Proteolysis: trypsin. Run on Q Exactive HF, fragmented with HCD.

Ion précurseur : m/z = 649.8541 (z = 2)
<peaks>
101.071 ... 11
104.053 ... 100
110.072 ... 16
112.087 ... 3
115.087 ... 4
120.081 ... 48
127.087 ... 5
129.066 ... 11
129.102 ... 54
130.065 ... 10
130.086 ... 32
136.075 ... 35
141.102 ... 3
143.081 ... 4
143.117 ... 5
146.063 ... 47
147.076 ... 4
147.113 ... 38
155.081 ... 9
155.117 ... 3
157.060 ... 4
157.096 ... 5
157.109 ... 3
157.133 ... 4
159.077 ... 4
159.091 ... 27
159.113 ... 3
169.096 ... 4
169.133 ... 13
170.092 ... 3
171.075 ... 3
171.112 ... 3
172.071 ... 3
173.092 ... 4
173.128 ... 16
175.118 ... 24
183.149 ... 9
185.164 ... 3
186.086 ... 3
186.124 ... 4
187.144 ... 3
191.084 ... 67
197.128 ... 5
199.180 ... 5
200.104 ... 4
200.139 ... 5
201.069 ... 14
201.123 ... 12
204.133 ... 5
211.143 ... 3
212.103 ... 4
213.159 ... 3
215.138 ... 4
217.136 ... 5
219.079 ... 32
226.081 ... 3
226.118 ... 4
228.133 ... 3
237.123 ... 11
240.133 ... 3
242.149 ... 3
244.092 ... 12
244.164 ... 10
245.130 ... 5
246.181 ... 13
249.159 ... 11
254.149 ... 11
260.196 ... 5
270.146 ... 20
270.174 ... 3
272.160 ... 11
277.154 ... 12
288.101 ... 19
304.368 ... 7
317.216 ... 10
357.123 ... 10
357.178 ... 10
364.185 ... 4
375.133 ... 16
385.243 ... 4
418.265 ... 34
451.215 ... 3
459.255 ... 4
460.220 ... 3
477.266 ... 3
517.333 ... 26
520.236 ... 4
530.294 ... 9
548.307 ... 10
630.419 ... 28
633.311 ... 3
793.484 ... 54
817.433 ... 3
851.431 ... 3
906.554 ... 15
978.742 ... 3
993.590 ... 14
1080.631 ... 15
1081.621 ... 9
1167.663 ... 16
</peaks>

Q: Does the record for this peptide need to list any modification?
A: Yes. On the peptide: oxidation on M1.

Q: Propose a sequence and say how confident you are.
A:
#1 M(ox)ASSLYIVTAVK [99%]

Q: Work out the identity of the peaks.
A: y1 = 147.113 | y2 = 246.181 | y3 = 317.216 | y4 = 418.265 | y5 = 517.333 | y6 = 630.419 | y7 = 793.484 | y8 = 906.554 | y9 = 993.590 | y10 = 1080.631 | b2 = 219.079 | y1-H2O = 129.102 | y1-NH3 = 130.086 | b2-CH4SO = 155.081 | b2-H2O = 201.069 | b3-H2O = 288.101 | b4-H2O = 375.133 | a2 = 191.084 | int. AV-CO = 143.117 | int. AS = 159.077 | int. AV = 171.112 | int. TA = 173.092 | int. SL-CO = 173.128 | int. IV-CO = 185.164 | int. SL = 201.123 | int. IV = 213.159 | int. LY-CO = 249.159 | int. VTA-H2O = 254.149 | int. VTA = 272.160 | int. LY = 277.154 | int. SLY = 364.185 | int. IVTA = 385.243 | int. SSLY = 451.215 | M immonium = 104.053 | Y immonium = 136.075

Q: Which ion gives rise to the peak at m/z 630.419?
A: m/z 630.419 is assigned as y6, that is, the last 6 residues (IVTAVK), charge 1+.